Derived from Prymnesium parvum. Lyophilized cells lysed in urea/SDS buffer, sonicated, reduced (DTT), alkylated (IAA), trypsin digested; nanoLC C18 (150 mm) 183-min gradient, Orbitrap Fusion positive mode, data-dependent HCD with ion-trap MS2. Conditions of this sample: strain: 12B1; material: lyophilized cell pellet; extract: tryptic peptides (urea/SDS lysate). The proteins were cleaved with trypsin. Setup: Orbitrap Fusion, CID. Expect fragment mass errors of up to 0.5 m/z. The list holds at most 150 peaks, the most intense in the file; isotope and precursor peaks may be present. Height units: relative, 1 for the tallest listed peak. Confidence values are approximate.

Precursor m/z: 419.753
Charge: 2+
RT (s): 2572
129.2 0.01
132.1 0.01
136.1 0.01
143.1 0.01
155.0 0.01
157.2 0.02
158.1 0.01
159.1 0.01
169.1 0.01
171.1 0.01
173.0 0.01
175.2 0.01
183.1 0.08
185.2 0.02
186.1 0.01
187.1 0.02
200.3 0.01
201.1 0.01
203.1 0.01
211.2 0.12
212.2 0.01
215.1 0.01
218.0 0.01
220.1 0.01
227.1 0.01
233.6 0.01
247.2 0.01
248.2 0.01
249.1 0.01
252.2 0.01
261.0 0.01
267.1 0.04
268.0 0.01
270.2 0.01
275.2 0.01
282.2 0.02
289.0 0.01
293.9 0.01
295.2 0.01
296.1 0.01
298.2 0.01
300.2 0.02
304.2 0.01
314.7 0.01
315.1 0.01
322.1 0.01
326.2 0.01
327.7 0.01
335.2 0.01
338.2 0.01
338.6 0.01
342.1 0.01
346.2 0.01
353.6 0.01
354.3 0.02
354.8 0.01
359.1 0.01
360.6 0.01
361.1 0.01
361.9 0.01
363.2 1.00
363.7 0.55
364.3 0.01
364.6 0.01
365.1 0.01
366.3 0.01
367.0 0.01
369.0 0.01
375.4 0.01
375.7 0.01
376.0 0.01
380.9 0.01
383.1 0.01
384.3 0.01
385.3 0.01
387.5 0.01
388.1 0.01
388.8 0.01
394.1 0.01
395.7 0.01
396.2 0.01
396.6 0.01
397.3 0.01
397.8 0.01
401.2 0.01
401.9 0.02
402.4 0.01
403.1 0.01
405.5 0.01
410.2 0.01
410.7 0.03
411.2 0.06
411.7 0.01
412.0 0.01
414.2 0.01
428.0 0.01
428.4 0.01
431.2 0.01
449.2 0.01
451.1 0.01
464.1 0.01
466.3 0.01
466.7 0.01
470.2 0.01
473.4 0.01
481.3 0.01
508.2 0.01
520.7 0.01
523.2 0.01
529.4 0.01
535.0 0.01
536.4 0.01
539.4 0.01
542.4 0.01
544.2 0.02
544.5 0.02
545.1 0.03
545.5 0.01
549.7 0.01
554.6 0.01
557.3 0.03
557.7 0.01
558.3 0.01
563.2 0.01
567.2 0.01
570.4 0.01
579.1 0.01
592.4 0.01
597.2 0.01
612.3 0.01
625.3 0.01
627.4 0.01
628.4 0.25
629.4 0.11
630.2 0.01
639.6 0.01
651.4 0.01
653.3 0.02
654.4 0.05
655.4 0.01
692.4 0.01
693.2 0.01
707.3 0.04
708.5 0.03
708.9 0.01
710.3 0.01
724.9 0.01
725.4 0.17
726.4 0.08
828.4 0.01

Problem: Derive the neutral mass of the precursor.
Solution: 837.491 Da, where the mass equals 2 times (m/z − 1.00728).

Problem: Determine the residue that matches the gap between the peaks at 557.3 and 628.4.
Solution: The spacing comes out at 71.1. That corresponds to alanine (A), residue mass 71.0.

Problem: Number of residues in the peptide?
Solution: Its length is 8 residues.

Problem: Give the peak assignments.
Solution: y(7)^2+ 363.2; y(6) 628.4; y(7) 725.4; b(2) 211.2; y(6) 13C 629.4; y(7) 13C 726.4; a(2) 183.1; precursor-H2O^2+ 410.7; y(5) 557.3

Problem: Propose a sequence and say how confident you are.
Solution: {"IPAEKPAL": 0.99}

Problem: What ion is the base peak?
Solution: Ion: y(7)^2+. m/z: 363.2. Corresponds to the last 7 residues (PAEKPAL), charge 2+.